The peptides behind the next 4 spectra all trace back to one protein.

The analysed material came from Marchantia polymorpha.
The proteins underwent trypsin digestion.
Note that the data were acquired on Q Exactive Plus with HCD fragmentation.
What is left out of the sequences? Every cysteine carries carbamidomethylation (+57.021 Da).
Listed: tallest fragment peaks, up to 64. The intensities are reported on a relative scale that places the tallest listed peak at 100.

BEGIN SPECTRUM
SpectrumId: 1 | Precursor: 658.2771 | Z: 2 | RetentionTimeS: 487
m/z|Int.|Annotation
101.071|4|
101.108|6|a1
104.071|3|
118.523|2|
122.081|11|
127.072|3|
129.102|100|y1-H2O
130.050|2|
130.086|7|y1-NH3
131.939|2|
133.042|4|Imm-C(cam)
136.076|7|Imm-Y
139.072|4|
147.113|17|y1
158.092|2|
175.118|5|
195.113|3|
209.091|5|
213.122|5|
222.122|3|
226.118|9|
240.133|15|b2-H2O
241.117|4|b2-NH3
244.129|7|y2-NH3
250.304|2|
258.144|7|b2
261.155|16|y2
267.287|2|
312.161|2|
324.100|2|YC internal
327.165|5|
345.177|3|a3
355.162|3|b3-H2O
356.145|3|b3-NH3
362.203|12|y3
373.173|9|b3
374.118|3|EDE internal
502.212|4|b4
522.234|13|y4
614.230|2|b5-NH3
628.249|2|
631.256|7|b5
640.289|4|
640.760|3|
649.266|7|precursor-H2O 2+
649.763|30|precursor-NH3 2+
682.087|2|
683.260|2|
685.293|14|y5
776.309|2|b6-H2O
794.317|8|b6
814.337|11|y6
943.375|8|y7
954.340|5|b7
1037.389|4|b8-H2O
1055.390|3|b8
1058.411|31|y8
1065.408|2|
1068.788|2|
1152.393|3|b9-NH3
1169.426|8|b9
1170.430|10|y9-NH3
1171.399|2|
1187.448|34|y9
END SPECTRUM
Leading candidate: KEDEEYCTNK
Assignment confidence: 99%
Also possible: none

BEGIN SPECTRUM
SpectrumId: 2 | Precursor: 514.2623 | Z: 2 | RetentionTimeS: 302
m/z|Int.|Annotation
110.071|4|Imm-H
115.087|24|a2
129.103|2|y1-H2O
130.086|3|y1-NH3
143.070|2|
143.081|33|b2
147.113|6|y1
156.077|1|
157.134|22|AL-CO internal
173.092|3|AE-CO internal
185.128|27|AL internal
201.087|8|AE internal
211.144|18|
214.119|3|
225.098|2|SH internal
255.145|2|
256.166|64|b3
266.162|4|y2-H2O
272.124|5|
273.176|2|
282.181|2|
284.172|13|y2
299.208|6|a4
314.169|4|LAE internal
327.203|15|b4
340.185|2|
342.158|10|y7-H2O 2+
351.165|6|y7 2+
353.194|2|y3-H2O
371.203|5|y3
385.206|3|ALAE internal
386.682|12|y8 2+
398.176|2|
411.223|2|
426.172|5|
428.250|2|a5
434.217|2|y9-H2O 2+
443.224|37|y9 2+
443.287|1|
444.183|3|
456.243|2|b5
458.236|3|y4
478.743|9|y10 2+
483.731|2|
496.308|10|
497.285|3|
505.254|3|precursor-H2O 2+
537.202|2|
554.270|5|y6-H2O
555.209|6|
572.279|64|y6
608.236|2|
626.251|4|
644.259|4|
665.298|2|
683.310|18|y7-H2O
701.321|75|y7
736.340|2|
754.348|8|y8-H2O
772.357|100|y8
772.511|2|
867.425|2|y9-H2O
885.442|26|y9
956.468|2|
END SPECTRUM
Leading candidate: AALAEGGSSHK
Assignment confidence: 99%
Also possible: none

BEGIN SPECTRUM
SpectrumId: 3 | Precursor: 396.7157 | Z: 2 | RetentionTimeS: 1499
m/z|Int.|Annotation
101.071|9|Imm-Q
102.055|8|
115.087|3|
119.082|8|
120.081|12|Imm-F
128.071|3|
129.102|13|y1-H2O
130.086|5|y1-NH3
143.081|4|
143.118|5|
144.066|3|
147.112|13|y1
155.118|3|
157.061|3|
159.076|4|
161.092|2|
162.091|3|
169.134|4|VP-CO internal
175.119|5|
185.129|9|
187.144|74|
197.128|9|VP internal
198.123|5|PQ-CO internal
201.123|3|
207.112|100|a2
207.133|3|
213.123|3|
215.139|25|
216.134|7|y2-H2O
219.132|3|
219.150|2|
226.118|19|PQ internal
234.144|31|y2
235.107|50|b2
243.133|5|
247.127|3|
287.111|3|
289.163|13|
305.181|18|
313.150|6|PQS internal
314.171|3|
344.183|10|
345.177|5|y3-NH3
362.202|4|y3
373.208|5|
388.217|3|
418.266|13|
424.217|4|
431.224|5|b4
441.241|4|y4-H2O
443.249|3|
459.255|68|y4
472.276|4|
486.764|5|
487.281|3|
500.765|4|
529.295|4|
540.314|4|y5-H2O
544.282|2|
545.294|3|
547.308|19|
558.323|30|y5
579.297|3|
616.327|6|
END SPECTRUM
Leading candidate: SFVPQSK
Assignment confidence: 99%
Also possible: none

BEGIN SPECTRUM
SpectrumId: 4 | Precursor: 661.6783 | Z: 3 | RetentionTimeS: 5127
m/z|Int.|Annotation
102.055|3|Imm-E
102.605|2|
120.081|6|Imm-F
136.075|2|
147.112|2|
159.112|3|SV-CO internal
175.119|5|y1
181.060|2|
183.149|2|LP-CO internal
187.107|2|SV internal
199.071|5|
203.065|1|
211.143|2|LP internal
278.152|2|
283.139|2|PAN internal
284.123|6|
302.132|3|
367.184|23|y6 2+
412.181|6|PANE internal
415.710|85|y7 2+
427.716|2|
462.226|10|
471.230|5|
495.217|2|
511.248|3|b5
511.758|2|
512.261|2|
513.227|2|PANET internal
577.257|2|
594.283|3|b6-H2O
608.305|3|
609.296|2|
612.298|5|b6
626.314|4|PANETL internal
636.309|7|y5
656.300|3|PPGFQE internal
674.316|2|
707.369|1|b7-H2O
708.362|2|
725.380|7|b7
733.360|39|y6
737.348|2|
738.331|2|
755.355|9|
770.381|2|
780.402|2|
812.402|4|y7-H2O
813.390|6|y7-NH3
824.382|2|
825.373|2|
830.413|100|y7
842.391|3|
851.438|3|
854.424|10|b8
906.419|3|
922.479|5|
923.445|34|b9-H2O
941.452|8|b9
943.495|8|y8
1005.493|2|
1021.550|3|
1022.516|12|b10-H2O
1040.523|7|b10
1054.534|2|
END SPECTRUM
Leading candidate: VPANETLESVLPPGFQER
Assignment confidence: 99%
Also possible: none

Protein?
Glycosyltransferase (AXG93_2415s1120, A0A176VVU5).

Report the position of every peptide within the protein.
VPANETLESVLPPGFQER (325-342), SFVPQSK (352-358), KEDEEYCTNK (415-424), AALAEGGSSHK (459-469).

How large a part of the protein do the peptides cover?
Residues covered: 46; residues in the protein: 483; coverage: 10%.